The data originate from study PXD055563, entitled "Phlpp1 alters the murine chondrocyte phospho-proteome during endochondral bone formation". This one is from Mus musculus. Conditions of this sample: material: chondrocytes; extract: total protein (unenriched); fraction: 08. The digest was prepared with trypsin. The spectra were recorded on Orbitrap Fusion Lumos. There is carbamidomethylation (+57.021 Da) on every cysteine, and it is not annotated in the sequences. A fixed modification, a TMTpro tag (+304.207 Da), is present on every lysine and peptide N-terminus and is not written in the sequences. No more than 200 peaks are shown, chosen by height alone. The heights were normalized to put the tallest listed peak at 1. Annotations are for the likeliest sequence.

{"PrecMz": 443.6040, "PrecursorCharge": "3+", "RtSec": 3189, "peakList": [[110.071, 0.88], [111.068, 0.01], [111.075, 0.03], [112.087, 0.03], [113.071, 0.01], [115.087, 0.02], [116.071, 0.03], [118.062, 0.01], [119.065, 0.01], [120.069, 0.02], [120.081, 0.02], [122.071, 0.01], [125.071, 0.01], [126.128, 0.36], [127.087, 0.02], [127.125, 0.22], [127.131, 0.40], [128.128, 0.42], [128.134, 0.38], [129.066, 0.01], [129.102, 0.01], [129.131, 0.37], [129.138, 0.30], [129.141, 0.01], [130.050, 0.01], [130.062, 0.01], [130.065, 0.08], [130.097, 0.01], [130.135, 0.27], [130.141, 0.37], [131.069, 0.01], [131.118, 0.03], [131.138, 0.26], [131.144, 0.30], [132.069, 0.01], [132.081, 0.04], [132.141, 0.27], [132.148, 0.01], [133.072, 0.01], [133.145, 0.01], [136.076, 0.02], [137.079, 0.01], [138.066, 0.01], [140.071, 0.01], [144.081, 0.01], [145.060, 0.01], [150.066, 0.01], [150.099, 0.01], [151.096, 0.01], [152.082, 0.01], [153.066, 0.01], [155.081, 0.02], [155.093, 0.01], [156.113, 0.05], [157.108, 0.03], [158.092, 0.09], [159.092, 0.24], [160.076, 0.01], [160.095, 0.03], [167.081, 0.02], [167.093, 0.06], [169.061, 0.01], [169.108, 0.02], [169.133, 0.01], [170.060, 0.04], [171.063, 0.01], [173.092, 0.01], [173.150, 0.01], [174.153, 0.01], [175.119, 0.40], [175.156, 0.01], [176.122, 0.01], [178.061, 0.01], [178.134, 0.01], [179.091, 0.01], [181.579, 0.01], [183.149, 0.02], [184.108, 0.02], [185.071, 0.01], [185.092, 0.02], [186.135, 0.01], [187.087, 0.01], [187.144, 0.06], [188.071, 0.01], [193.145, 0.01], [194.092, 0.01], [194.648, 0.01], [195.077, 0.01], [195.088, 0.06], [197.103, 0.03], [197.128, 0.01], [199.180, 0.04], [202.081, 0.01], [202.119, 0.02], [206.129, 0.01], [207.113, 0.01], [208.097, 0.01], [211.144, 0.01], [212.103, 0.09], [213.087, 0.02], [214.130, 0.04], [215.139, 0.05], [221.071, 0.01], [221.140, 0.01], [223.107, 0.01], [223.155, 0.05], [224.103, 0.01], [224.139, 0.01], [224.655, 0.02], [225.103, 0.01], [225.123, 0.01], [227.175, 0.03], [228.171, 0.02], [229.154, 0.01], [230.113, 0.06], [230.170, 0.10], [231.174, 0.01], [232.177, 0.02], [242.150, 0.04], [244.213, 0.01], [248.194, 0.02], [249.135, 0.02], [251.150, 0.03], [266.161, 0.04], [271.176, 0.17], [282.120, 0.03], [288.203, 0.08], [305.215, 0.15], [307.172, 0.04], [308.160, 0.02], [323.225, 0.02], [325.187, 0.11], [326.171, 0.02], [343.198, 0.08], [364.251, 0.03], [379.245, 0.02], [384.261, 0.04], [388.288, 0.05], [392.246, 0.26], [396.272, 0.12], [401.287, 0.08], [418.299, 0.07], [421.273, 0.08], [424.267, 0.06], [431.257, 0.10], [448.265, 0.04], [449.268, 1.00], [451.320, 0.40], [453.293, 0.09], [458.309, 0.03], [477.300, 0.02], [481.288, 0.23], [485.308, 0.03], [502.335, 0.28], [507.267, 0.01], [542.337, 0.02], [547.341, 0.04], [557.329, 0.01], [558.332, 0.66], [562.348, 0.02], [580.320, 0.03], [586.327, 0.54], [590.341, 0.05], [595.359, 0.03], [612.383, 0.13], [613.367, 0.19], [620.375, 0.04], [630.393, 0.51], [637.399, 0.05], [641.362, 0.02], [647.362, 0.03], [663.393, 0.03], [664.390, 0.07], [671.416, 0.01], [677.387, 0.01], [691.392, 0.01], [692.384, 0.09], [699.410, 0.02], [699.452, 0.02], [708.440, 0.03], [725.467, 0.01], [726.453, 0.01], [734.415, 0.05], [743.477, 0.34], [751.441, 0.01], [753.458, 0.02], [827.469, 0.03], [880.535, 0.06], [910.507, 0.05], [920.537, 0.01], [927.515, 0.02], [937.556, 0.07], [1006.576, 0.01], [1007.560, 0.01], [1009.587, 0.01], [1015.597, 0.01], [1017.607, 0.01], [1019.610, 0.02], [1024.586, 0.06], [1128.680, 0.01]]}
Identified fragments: b2 (449.268); imm. H (110.071); a3 (558.332); b3 (586.327); y5 (630.393); reporter (128.128); reporter (127.131); y1 (175.119); reporter (128.134); reporter (129.131); reporter (130.141); reporter (126.128); y6 (743.477); reporter (131.144); reporter (129.138); y4 (502.335); reporter (130.135); reporter (132.141); reporter (131.138); b1 (392.246); reporter (127.125); y5-NH3 (613.367); y2-NH3 (271.176); intact tag (305.215); y5-H2O (612.383); internal IQT-H2O (325.187); b2-H2O (431.257); internal QT-H2O (212.103); y1-NH3 (158.092); a2 (421.273); internal IQT (343.198); y3 (401.287); y2 (288.203); y8 (937.556); internal QT (230.113); y7 (880.535); internal GH-CO (167.093); internal TL-CO (187.144); internal GH (195.088); internal TL (215.139); b6-H2O (910.507); internal HI-CO (223.155); y3-NH3 (384.261); internal IQ (242.150); internal LL-CO (199.180); y1-H2O (157.108); b5 (827.469); imm. R-NH3 (112.087); a1 (364.251); imm. H M+1 (111.075); internal HI (251.150); y4-NH3 (485.308); internal LL (227.175); b4 (699.410); internal QT-CO (202.119); a4 (671.416); y6-H2O (725.467); y6-NH3 (726.453); y1 M+1 (176.122); internal TL-H2O (197.128); reporter (133.145); reporter (132.148); reporter (129.141); y8-NH3 (920.537)
Plausible peptides: {"SGHIQTLLR": "99%"}
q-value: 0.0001; Observed mass: 1327.790 Da; Stretches of unproven order: none